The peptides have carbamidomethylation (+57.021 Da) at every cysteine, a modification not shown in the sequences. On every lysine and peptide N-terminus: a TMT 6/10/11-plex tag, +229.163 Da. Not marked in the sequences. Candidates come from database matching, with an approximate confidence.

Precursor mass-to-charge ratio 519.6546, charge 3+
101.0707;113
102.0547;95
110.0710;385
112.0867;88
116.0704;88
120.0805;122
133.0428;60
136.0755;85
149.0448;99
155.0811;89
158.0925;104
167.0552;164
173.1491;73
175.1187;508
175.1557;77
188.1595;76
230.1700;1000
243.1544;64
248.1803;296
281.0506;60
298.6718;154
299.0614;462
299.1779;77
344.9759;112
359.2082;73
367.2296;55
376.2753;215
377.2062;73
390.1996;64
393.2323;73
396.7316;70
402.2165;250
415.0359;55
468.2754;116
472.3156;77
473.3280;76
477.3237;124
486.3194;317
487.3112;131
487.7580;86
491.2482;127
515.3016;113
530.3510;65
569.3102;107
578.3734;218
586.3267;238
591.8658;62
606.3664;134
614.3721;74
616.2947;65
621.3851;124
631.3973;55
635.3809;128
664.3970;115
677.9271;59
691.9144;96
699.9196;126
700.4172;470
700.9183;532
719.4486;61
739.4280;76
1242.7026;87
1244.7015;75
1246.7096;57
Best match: GDLVKPGGSLR - uncertain, 60% / GDLVKPGGSIR - outside chance, 35%
Measured neutral mass: 1555.942 Da
Matched peaks (first sequence):
101.0707;113 ?
102.0547;95 ?
110.0710;385 ?
112.0867;88 immonium R-NH3
116.0704;88 ?
120.0805;122 ?
133.0428;60 ?
136.0755;85 ?
149.0448;99 ?
155.0811;89 ?
158.0925;104 y(1)-NH3+
167.0552;164 ?
173.1491;73 ?
175.1187;508 y(1)+
175.1557;77 ?
188.1595;76 ?
230.1700;1000 tag ion
243.1544;64 ?
248.1803;296 ?
281.0506;60 ?
298.6718;154 ?
299.0614;462 ?
299.1779;77 ?
344.9759;112 ?
359.2082;73 ?
367.2296;55 ?
376.2753;215 ?
377.2062;73 ?
390.1996;64 ?
393.2323;73 ?
396.7316;70 ?
402.2165;250 b(2)+
415.0359;55 ?
468.2754;116 ?
472.3156;77 ?
473.3280;76 ?
477.3237;124 ?
486.3194;317 b(5)++
487.3112;131 a(3)+
487.7580;86 ?
491.2482;127 ?
515.3016;113 b(3)+
530.3510;65 ?
569.3102;107 y(6)-NH3+
578.3734;218 y(9)++
586.3267;238 y(6)+
591.8658;62 b(8)++
606.3664;134 ?
614.3721;74 b(4)+
616.2947;65 ?
621.3851;124 ?
631.3973;55 ?
635.3809;128 b(9)++
664.3970;115 ?
677.9271;59 ?
691.9144;96 b(10)++
699.9196;126 ?
700.4172;470 ?
700.9183;532 ?
719.4486;61 ?
739.4280;76 ?
1242.7026;87 ?
1244.7015;75 ?
1246.7096;57 ?

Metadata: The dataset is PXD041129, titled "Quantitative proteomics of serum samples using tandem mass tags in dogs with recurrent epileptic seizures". The origin of the sample is Canis lupus. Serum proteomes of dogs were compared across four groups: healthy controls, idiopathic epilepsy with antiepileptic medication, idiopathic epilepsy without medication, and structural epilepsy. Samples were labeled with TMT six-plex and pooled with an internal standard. Protease used: trypsin. Spectrometer: Q Exactive.